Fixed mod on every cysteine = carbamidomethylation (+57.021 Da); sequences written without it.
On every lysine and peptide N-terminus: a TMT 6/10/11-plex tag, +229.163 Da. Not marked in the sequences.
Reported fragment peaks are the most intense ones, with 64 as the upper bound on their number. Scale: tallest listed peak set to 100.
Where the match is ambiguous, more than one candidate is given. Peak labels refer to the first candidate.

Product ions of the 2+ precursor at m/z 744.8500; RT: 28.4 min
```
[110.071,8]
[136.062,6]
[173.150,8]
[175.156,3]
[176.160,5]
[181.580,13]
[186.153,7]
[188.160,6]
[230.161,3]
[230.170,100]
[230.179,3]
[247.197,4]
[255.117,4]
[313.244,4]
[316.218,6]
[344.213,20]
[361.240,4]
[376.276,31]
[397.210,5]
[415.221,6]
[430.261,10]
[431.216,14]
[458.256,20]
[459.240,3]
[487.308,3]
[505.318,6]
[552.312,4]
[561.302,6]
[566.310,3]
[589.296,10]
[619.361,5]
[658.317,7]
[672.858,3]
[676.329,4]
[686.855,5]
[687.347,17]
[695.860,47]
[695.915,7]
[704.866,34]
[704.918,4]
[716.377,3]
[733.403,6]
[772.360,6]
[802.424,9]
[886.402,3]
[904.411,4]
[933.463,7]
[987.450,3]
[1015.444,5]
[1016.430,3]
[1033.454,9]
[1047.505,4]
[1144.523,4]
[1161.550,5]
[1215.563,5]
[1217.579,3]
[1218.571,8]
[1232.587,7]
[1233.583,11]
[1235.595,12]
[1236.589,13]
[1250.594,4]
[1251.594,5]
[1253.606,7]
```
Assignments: y1 +K 376.276; y2 +E 505.318; y3 +N 619.361; y4 +N 733.403; b1 +N 344.213; b2 +N 458.256; b3 +M 589.296; y2-H2O 487.308; y4-NH3 716.377; y5-H3PO4 802.424; y6-H3PO4 933.463; y7-H3PO4 1047.505; b4-H3PO4 658.317; b5-H3PO4 772.360; b6-H3PO4 886.402; b7-H3PO4 1015.444; a1 316.218; a2 430.261; a3 561.302; prec-H3PO4 2+ 695.860; intact tag 230.170
Putative peptide: NNMS(ph)NNEK - 99%
Mass error: +0.6 ppm | Intensity explained: 52% | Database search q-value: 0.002 | Protein match: Regulator of chromosome condensation-PP1-interacting protein (PF3D7_0919900, Q8I2V4) | Species: Plasmodium falciparum | Neutral mass: 1487.685 Da

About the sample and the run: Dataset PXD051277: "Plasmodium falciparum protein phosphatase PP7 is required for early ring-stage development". The sample was obtained from Plasmodium falciparum 3D7. Conditions of this sample: strain: 3D7 DiCre PP7-HA:loxP; material: schizonts (saponin-lysed parasite pellet); medium: RPMI 1640 with Albumax II in human erythrocytes; extract: SMOAC phosphopeptide enrichment, basic reversed-phase fractionation; tmt channels: vehicle (DMSO) vs rapamycin-induced PP7 disruption, 5 each; fraction: fraction 4. The digesting enzyme was trypsin. MS instrument: Orbitrap Eclipse | fragmentation: HCD.